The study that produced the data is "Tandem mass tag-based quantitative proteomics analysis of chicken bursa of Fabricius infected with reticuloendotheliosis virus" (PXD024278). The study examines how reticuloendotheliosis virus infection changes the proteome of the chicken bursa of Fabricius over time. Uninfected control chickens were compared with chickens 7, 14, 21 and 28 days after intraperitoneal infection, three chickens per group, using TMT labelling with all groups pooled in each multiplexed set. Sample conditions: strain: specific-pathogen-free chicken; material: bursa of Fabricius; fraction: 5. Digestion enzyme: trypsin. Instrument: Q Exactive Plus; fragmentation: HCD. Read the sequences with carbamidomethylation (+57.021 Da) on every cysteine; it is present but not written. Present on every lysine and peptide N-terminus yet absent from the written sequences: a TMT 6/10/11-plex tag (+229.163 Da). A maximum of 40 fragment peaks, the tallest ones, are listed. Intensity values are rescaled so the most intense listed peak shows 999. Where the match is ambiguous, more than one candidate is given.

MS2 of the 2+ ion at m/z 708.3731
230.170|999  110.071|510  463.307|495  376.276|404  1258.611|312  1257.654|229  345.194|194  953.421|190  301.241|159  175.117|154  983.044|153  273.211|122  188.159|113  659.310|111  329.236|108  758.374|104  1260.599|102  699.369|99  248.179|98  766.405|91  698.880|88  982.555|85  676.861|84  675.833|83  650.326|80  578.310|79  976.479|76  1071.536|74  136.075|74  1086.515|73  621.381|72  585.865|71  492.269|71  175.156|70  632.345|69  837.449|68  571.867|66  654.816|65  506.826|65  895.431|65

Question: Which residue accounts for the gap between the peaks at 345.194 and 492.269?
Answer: Difference 147.075, in line with phenylalanine (F) (residue mass 147.068).

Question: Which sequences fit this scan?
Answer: DFSASTDSK
Conf.: 0.99

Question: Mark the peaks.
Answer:
y1 376.276
y2 463.307
y5 766.405
y6 837.449
y8 1071.536
b1 345.194
b2 492.269
b4 650.326
b7 953.421
precursor-H2O^2 699.369
cleaved tag 230.170